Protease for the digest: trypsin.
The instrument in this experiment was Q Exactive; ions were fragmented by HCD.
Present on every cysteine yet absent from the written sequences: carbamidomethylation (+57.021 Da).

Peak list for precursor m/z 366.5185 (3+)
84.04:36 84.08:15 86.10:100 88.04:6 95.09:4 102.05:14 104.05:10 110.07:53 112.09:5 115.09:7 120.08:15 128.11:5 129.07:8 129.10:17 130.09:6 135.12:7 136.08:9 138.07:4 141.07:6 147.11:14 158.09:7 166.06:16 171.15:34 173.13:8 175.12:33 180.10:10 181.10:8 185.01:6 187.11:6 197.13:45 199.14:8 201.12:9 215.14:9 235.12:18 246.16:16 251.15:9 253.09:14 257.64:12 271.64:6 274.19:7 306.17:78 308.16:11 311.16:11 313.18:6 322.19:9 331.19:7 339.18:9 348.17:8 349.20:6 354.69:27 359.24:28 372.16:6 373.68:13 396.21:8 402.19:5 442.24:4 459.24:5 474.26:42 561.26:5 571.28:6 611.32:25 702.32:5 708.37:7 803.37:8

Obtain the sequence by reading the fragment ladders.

Neutral precursor mass: 1096.534 Da, from m/z 366.5185 at charge 3+.

The y-ion series, read from the C-terminus, with a start of 19.018 (water plus a proton):
y1 175.12: +156.10 = R
y2 246.16: +71.04 = A
y3 359.24: +113.08 = L/I
y4 474.26: +115.02 = D
y5 611.32: +137.06 = H
y6 708.37: +97.05 = P
Last y ion to MH+: 389.17 = an unassigned stretch

Reading, N- to C-terminus: [gap 389.17]PHDLAR (unresolved stretches are given as masses). L = Leu or Ile.

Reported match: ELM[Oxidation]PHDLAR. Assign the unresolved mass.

389.17 Da is ELM[Oxidation], whose residues add up to 389.162.
Whole peptide: calculated 1096.534 Da, measured 1096.534.

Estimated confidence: 0.99
Peak labels: 175.12: y1; 246.16: y2; 359.24: y3; 474.26: y4; 611.32: y5; 306.17: y5++; 708.37: y6; 354.69: y6++; 158.09: y1-NH3; 372.16: b3-H2O; 102.05: a1; 215.14: a2; 235.12: internal PH; 253.09: internal HD; 84.04: imm(E-H2O); 86.10: imm(L/I); 88.04: imm(D); 104.05: imm(M); 110.07: imm(H); 112.09: imm(R-NH3)